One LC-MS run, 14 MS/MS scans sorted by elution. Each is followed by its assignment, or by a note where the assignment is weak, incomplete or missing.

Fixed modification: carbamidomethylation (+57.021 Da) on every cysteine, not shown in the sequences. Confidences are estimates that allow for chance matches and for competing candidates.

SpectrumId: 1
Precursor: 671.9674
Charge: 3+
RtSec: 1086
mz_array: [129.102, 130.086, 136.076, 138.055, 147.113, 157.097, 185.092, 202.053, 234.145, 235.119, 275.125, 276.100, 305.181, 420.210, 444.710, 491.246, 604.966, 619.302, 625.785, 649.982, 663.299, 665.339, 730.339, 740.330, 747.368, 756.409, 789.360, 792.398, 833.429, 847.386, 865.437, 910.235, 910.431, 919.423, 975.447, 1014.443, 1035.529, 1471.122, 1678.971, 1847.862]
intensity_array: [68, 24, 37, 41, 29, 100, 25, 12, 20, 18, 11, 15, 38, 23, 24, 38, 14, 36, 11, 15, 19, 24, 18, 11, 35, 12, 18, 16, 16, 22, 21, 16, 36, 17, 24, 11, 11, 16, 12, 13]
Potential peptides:
1) SPPHHSGFQQ(+0.98)YQQADASK	40%
2) SPPHHSGFQQYQQADASK via the M+1 peak	40%
3) SPPHHSGFQ(+0.98)QYQQADASK	5%
Species: Homo sapiens
Observed mass: 2012.880 Da
Fragment matches (first sequence): 147.113 [y1], 234.145 [y2], 305.181 [y3], 420.210 [y4], 491.246 [y5], 619.302 [y6], 747.368 [y7], 910.431 [y8], 185.092 [b2], 847.386 [b8], 975.447 [b9], 129.102 [y1-H2O], 130.086 [y1-NH3], 730.339 [y7-NH3], 789.360 [y14-H2O 2+], 157.097 [a2], 235.119 [int. PH], 275.125 [int. HH], 663.299 [int. PHHSGF], 136.076 [immonium Y]

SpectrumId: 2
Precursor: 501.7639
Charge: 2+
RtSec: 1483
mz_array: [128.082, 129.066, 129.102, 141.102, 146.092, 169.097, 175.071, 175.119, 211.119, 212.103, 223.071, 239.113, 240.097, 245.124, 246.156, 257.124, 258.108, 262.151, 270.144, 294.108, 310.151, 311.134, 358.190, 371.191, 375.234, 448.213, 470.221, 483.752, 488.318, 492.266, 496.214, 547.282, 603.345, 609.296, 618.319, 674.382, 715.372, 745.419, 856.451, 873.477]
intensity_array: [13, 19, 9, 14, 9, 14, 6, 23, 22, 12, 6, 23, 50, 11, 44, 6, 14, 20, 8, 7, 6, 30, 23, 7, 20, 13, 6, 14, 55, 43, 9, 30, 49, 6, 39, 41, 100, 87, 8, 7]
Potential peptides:
1) QQAADLISR via the M+1 peak	85%
PTMs: none
Matched intensity: 56%
Species: Homo sapiens
Observed mass: 1001.513 Da (M+1 peak)
Fragment matches: 175.119 [y1], 262.151 [y2], 375.234 [y3], 488.318 [y4], 603.345 [y5], 674.382 [y6], 745.419 [y7], 873.477 [y8], 257.124 [b2], 245.124 [y2-NH3], 856.451 [y8-NH3], 239.113 [b2-H2O], 240.097 [b2-NH3], 310.151 [b3-H2O], 311.134 [b3-NH3], 496.214 [b5-H2O], 609.296 [b6-H2O], 492.266 [precursor-H2O 2+], 258.108 [int. AAD], 371.191 [int. AADL]

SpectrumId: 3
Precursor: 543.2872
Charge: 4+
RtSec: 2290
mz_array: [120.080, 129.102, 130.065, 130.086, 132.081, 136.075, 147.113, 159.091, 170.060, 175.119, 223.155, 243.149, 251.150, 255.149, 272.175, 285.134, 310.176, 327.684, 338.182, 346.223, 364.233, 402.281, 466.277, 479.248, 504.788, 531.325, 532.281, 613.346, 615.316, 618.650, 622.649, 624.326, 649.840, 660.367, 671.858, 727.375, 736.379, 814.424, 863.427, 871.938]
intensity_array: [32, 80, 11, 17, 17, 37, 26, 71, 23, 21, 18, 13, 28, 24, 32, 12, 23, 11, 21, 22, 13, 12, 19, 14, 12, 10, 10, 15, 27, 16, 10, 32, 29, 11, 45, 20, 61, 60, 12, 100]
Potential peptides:
1) WLKDGVELTREETFKYR	99%
PTMs: none
Error: -1.0 ppm
Matched intensity: 57%
Species: Homo sapiens
Observed mass: 2169.120 Da
Fragment matches: 175.119 [y1], 338.182 [y2], 466.277 [y3], 613.346 [y4], 615.316 [y9 2+], 671.858 [y10 2+], 736.379 [y11 2+], 814.424 [y13 2+], 871.938 [y14 2+], 624.326 [y15 3+], 727.375 [y11-H2O 2+], 863.427 [y14-NH3 2+], 272.175 [a2], 120.080 [immonium F], 136.075 [immonium Y], 159.091 [immonium W]

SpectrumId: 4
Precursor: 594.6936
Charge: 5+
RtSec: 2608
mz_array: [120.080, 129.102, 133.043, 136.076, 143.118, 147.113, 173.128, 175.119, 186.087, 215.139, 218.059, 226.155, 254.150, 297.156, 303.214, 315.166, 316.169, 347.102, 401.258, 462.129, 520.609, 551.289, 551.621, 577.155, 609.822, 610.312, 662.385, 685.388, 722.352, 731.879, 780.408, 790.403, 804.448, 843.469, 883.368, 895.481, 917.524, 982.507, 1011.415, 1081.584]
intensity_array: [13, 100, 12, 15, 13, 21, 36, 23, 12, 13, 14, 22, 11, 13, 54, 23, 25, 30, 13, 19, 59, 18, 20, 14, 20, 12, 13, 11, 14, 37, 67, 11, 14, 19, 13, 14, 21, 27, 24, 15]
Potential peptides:
1) GADVHLECELQGTPPFHVSWYKDKR	90%
PTMs: only the fixed ones
Error: +0.9 ppm
Matched intensity: 45%
Species: Homo sapiens
Observed mass: 2968.432 Da
Fragment matches: 175.119 [y1], 303.214 [y2], 895.481 [y6], 982.507 [y7], 1081.584 [y8], 609.822 [y9 2+], 731.879 [y11 2+], 780.408 [y12 2+], 520.609 [y12 3+], 297.156 [b6 2+], 722.352 [b7], 1011.415 [b9], 186.087 [int. QG], 120.080 [immonium F], 133.043 [immonium C(cam)], 136.076 [immonium Y]

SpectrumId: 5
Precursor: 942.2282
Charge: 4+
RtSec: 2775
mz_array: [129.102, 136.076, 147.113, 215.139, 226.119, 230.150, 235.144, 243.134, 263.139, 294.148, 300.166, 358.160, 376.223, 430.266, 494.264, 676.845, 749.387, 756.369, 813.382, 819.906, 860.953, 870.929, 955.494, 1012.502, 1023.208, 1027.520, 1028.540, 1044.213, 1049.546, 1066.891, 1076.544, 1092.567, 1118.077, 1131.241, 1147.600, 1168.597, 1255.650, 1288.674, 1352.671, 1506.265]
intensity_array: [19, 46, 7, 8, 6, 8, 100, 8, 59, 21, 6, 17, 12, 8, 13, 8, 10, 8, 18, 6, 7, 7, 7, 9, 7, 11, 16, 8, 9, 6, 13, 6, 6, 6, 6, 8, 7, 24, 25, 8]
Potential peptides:
1) YVLEDGPEEDRKEQIVTIGNKPVETIGFDSIM(+15.99)K	90%
PTMs: oxidation on M32
Error: +0.5 ppm
Matched intensity: 78%
Species: Homo sapiens
Observed mass: 3764.884 Da
Fragment matches: 147.113 [y1], 294.148 [y2], 494.264 [y4], 756.369 [y6], 813.382 [y7], 1027.520 [y9], 1352.671 [y12], 676.845 [y12 2+], 1049.546 [y28 3+], 1168.597 [y31 3+], 263.139 [b2], 376.223 [b3], 129.102 [y1-H2O], 230.150 [y2-CH4SO], 430.266 [y4-CH4SO], 749.387 [y7-CH4SO], 1288.674 [y12-CH4SO], 235.144 [a2], 215.139 [int. TI], 243.134 [int. LE], 300.166 [int. GNK], 358.160 [int. LED], 136.076 [immonium Y]

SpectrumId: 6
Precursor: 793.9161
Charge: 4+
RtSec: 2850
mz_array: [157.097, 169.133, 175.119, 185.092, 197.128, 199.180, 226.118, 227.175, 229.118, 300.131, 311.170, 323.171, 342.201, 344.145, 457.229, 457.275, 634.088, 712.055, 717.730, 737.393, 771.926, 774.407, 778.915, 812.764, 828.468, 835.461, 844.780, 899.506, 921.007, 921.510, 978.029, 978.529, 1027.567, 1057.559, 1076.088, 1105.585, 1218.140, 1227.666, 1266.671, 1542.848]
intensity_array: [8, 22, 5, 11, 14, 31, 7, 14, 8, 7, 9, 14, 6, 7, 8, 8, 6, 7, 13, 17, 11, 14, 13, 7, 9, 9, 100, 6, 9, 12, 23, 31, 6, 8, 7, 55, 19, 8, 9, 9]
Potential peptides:
1) ILDDPSPPQPGEEKLAALTAGGRVEWAQAR	90%
PTMs: none
Error: +1.3 ppm
Matched intensity: 59%
Species: Homo sapiens
Observed mass: 3171.635 Da
Fragment matches: 175.119 [y1], 778.915 [y15 2+], 835.461 [y16 2+], 899.506 [y17 2+], 1105.585 [y21 2+], 737.393 [y21 3+], 1218.140 [y23 2+], 1266.671 [y24 2+], 844.780 [y24 3+], 227.175 [b2], 342.201 [b3], 457.229 [b4], 199.180 [a2], 157.097 [int. PS-CO], 185.092 [int. PS], 226.118 [int. PQ], 229.118 [int. LD], 323.171 [int. PPQ], 344.145 [int. LDD]

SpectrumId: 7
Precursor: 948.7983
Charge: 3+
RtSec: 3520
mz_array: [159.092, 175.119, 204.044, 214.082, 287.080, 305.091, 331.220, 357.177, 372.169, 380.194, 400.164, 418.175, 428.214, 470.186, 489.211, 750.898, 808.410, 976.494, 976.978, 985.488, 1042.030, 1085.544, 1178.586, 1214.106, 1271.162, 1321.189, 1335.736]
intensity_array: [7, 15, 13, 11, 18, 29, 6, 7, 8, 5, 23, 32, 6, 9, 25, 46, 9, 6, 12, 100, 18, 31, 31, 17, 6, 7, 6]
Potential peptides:
1) (+43.01)-CTLAWSLPQEDGGAEITHYIVERR	90%
PTMs: carbamylation on the N-terminus
Error: +2.5 ppm
Matched intensity: 88%
Species: Homo sapiens
Observed mass: 2843.373 Da
Fragment matches: 175.119 [y1], 331.220 [y2], 750.898 [y13 2+], 808.410 [y14 2+], 985.488 [y17 2+], 1042.030 [y18 2+], 1085.544 [y19 2+], 1178.586 [y20 2+], 1214.106 [y21 2+], 204.044 [b1], 305.091 [b2], 418.175 [b3], 489.211 [b4], 976.978 [y17-NH3 2+], 287.080 [b2-H2O], 400.164 [b3-H2O], 470.186 [int. PQED], 159.092 [immonium W]

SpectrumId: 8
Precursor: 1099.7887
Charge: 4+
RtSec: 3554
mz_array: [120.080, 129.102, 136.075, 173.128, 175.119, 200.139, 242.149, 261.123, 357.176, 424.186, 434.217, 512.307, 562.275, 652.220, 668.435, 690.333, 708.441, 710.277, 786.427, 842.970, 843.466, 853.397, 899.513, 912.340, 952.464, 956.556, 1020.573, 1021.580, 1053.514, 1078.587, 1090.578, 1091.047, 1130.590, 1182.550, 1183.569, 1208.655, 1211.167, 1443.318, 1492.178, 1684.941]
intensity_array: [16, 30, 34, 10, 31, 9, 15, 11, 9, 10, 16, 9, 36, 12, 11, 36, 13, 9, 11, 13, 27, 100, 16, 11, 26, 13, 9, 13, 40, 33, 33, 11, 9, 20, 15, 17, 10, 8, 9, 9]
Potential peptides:
1) AKIELLGSYDPQKQLIIEDPYYGNDSDFETVYQQCVR via the M+1 peak	85%
PTMs: only the fixed ones
Matched intensity: 72%
Species: Homo sapiens
Observed mass: 4395.126 Da (M+1 peak)
Fragment matches: 175.119 [y1], 434.217 [y3], 562.275 [y4], 690.333 [y5], 853.397 [y6], 952.464 [y7], 1053.514 [y8], 1182.550 [y9], 200.139 [b2], 668.435 [b6], 1090.578 [b10], 786.427 [b14 2+], 1684.941 [b15], 842.970 [b15 2+], 899.513 [b16 2+], 1020.573 [b18 2+], 242.149 [int. QL], 261.123 [int. PY], 424.186 [int. PYY], 708.441 [int. PQKQLI], 710.277 [int. PYYGND], 120.080 [immonium F], 136.075 [immonium Y], 843.466 [b15 2+ isotope]

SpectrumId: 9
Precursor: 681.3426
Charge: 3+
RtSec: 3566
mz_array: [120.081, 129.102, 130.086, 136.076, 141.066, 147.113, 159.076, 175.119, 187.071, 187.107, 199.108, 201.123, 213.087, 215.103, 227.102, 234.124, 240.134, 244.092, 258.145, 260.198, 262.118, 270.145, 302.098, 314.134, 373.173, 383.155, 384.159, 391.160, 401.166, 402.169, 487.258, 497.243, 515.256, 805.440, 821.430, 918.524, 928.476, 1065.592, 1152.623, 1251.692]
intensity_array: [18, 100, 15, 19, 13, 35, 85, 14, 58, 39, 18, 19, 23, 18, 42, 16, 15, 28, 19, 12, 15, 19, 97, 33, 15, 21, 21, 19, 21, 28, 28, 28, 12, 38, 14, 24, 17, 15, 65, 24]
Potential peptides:
1) DADVQN(+0.98)FVSFISKDSIQK	65%
2) DADVQ(+0.98)NFVSFISKDSIQK	30%
Same sequence; the site is what is uncertain.
Species: Homo sapiens
Observed mass: 2041.006 Da
Fragment matches (first sequence): 147.113 [y1], 805.440 [y7], 918.524 [y8], 1065.592 [y9], 1152.623 [y10], 1251.692 [y11], 821.430 [y14 2+], 928.476 [y16 2+], 187.071 [b2], 302.098 [b3], 401.166 [b4], 129.102 [y1-H2O], 130.086 [y1-NH3], 258.145 [y2-NH3], 383.155 [b4-H2O], 159.076 [a2], 373.173 [a4], 187.107 [int. VS], 201.123 [int. IS], 215.103 [int. DV], 244.092 [int. QN(+0.98)], 391.160 [int. QN(+0.98)F], 120.081 [immonium F]

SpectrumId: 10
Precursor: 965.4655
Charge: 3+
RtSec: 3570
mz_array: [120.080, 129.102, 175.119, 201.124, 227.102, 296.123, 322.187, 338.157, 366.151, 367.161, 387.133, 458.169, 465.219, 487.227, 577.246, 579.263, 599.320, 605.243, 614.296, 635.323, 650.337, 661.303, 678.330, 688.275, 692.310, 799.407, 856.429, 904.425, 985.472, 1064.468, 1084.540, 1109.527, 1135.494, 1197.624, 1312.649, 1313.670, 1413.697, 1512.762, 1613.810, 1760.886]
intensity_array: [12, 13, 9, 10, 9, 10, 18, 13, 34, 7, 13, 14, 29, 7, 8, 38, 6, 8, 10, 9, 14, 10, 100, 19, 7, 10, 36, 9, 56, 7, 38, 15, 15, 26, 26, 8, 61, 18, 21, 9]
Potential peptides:
1) (+42.01)-ANHVNVPECAFTVTDLVEGGKYEFR	99%
PTMs: acetylation on the N-terminus
Error: +1.4 ppm
Matched intensity: 57%
Species: Homo sapiens
Observed mass: 2893.375 Da
Fragment matches: 175.119 [y1], 322.187 [y2], 614.296 [y4], 799.407 [y6], 856.429 [y7], 985.472 [y8], 1084.540 [y9], 1197.624 [y10], 599.320 [y10 2+], 1312.649 [y11], 1413.697 [y12], 1512.762 [y13], 1613.810 [y14], 1760.886 [y15], 1109.527 [y19 2+], 201.124 [int. TV], 227.102 [int. PE], 387.133 [int. PEC], 458.169 [int. PECA], 465.219 [int. NHVN], 120.080 [immonium F]

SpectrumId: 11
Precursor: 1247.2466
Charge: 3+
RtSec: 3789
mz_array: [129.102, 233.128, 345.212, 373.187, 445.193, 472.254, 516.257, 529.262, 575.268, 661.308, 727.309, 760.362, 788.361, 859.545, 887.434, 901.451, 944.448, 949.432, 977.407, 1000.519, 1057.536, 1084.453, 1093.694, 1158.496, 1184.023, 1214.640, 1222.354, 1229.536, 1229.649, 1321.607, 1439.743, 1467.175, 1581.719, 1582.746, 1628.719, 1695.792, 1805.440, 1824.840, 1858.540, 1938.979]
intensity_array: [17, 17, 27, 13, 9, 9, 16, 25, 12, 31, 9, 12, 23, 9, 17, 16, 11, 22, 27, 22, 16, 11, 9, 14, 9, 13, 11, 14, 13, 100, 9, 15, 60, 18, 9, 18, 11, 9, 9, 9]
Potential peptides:
1) DGDKLCVVLGPYGPEWQENPYPFQCTIDDPTK via the M+1 peak	90%
PTMs: only the fixed ones
Matched intensity: 65%
Species: Homo sapiens
Observed mass: 3738.718 Da (M+1 peak)
Fragment matches: 345.212 [y3], 575.268 [y5], 949.432 [y8], 1321.607 [y11], 661.308 [y11 2+], 1581.719 [y13], 1695.792 [y14], 1824.840 [y15], 529.262 [b5], 788.361 [b7], 887.434 [b8], 1000.519 [b9], 1057.536 [b10], 1582.746 [b27 2+], 129.102 [y1-H2O], 1467.175 [b25-NH3 2+], 760.362 [a7], 373.187 [int. PFQ], 445.193 [int. TIDD]

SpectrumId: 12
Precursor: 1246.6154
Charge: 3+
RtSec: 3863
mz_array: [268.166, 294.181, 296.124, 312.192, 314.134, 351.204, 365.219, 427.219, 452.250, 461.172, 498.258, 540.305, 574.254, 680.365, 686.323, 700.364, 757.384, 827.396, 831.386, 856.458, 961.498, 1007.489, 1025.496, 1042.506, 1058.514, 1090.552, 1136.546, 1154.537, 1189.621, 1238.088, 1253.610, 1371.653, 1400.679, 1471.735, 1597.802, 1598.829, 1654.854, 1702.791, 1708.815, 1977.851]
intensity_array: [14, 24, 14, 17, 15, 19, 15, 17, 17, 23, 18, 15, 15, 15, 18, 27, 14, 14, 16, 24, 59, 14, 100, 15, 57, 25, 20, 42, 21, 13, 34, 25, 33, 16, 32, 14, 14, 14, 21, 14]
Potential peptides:
1) VSAENKAGVSDPSEILGPLTADDAFVEPTM(+15.99)DLSAFK	90%
PTMs: oxidation on M30
Error: +5.7 ppm
Matched intensity: 86%
Species: Homo sapiens
Observed mass: 3736.824 Da
Fragment matches: 294.181 [y2], 365.219 [y3], 452.250 [y4], 680.365 [y6], 827.396 [y7], 1025.496 [y9], 1154.537 [y10], 1253.610 [y11], 1400.679 [y12], 1471.735 [y13], 1042.506 [y19 2+], 700.364 [b7], 757.384 [b8], 856.458 [b9], 1058.514 [b11], 1371.653 [b14], 686.323 [b14 2+], 1597.802 [b16], 1654.854 [b17], 961.498 [y9-CH4SO], 1007.489 [y9-H2O], 1136.546 [y10-H2O], 1708.815 [y16-CH4SO], 268.166 [int. LGP], 296.124 [int. PSE-H2O], 312.192 [int. PLT], 314.134 [int. PSE], 427.219 [int. PSEI], 461.172 [int. PTM(+15.99)D], 498.258 [int. PLTAD], 540.305 [int. PSEIL], 574.254 [int. PTM(+15.99)DL]

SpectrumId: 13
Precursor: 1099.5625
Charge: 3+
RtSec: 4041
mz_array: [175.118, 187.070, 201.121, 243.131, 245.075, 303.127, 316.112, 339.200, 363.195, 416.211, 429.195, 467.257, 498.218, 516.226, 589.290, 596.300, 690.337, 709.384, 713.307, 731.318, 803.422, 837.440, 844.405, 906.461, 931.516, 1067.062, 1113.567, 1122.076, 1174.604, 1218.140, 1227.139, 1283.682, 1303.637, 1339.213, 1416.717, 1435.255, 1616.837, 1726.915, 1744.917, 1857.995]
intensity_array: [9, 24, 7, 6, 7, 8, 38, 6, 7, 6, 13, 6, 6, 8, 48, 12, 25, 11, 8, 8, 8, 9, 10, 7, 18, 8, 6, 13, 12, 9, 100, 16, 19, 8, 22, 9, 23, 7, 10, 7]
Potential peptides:
1) AN(+0.98)ELSSQLPLGAQELQSILEQDKLTPESTR	99%
PTMs: deamidation on N2
Error: -3.8 ppm
Matched intensity: 88%
Species: Homo sapiens
Observed mass: 3295.666 Da
Fragment matches: 175.118 [y1], 363.195 [y3], 589.290 [y5], 690.337 [y6], 803.422 [y7], 931.516 [y8], 1174.604 [y10], 1303.637 [y11], 1416.717 [y12], 1616.837 [y14], 1857.995 [y16], 1122.076 [y20 2+], 1227.139 [y22 2+], 1283.682 [y23 2+], 187.070 [b2], 316.112 [b3], 429.195 [b4], 516.226 [b5], 731.318 [b7], 844.405 [b8], 1113.567 [y20-NH3 2+], 1218.140 [y22-H2O 2+], 498.218 [b5-H2O], 713.307 [b7-H2O], 201.121 [int. LS], 243.131 [int. EL], 245.075 [int. N(+0.98)E], 303.127 [int. SSQ], 339.200 [int. QLP], 416.211 [int. LSSQ], 467.257 [int. PLGAQ], 596.300 [int. PLGAQE]

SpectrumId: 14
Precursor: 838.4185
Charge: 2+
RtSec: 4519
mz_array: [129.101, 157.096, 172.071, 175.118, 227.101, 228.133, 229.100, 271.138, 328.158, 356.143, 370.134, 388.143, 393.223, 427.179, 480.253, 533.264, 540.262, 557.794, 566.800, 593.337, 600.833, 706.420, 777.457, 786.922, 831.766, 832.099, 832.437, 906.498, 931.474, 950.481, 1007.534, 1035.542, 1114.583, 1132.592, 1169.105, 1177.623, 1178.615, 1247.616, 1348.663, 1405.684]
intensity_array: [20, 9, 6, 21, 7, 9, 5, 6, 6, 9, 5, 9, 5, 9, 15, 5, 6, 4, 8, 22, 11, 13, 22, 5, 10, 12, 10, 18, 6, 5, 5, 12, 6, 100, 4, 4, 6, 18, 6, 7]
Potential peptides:
1) (+43.01)-LNGTDPEEAILSAFR	99%
PTMs: carbamylation on the N-terminus
Error: +0.7 ppm
Matched intensity: 78%
Species: Homo sapiens
Observed mass: 1674.822 Da
Fragment matches: 175.118 [y1], 393.223 [y3], 480.253 [y4], 593.337 [y5], 706.420 [y6], 777.457 [y7], 906.498 [y8], 1035.542 [y9], 1132.592 [y10], 566.800 [y10 2+], 1247.616 [y11], 1348.663 [y12], 1405.684 [y13], 157.096 [b1], 271.138 [b2], 328.158 [b3], 1114.583 [y10-H2O], 557.794 [y10-H2O 2+], 129.101 [a1], 172.071 [int. NG], 227.101 [int. PE], 356.143 [int. PEE], 388.143 [int. NGTD], 427.179 [int. PEEA], 540.262 [int. PEEAI]

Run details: Taxonomy: Homo sapiens. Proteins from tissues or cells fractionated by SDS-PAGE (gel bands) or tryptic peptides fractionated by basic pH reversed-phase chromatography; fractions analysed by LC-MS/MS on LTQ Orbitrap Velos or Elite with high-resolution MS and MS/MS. Experimental condition: clinical group: histologically normal; time: fetal; material: heart; extract: basic reversed-phase peptide fractionation; method: basic reversed-phase fractionation, LTQ Orbitrap Elite; fraction: 10. Protease: trypsin. Peptides were fragmented with HCD.